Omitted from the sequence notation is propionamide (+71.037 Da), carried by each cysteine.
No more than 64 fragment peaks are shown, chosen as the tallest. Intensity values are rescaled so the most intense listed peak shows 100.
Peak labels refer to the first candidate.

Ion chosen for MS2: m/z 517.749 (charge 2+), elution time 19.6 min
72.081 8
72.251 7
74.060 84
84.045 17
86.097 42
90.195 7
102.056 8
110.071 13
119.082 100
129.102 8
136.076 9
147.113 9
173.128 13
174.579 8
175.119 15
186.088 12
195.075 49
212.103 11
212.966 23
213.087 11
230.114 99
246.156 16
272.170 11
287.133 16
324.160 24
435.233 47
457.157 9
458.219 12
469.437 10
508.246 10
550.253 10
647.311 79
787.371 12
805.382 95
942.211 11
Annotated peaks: 175.119: y1 +R, 272.170: y2 +P, 435.233: y3 +Y, 550.253: y4 +D, 647.311: y5 +P, 324.160: y5^2, 805.382: y7 +GT, 230.114: b2 +TQ, 287.133: b3 +G, 787.371: y7-H2O, 458.219: y8-H2O^2, 212.103: b2-H2O, 213.087: b2-NH3, 74.060: a1, 186.088: QG internal, 84.045: immonium Q-NH3, 136.076: immonium Y
Sequence: TQGTPDYPR
Match confidence: 0.99
Mods: none; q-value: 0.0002; Residues the ladder does not order: T1-Q2

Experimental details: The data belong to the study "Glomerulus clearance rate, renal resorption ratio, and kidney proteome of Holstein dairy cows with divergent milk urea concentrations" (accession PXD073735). Sample origin: Bos taurus. The sample: strain: German Holstein; material: kidney cortex and medulla; medium: total mixed ration, 15% crude protein. Protease for the digest: trypsin. Spectra were acquired on Q Exactive HF.